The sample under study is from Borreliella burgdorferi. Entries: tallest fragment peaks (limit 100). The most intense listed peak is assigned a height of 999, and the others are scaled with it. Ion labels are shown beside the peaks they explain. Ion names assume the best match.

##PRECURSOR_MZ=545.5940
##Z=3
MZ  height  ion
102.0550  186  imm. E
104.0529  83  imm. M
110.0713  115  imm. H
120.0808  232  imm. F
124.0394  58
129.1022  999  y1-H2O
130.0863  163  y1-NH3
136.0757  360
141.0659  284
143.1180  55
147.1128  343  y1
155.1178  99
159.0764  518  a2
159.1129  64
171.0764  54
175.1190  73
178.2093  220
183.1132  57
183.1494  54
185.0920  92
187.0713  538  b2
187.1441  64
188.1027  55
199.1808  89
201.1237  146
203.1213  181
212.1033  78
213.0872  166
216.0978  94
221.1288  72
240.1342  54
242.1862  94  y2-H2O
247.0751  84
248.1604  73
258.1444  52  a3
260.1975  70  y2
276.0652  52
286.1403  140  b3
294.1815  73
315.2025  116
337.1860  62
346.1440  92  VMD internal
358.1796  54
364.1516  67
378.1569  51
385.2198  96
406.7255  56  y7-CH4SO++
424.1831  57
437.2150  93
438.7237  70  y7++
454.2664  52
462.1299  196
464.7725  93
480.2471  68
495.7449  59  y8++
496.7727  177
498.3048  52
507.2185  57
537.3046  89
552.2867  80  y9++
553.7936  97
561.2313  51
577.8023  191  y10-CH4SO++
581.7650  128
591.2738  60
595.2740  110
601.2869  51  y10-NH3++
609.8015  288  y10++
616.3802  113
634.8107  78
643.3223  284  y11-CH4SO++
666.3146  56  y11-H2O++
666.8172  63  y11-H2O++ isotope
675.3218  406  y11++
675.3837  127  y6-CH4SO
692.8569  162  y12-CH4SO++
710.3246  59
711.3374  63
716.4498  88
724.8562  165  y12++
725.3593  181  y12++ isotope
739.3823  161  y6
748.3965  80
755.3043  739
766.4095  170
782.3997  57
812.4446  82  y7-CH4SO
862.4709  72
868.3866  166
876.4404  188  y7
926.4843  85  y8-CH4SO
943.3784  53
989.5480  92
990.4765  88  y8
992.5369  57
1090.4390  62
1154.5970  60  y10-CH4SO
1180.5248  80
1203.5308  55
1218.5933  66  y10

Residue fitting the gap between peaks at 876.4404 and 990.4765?
The separation is 114.0361, consistent with asparagine (N) at residue mass 114.0429.

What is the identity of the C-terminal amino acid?
Lysine (K).

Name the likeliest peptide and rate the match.
GEVMDLNHGQM[Oxidation]FLK
Certainty: 99%
Other candidates: -

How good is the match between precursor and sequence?
The computed m/z is 545.5937; the error is therefore +0.6 ppm.

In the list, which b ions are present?
b2 and b3.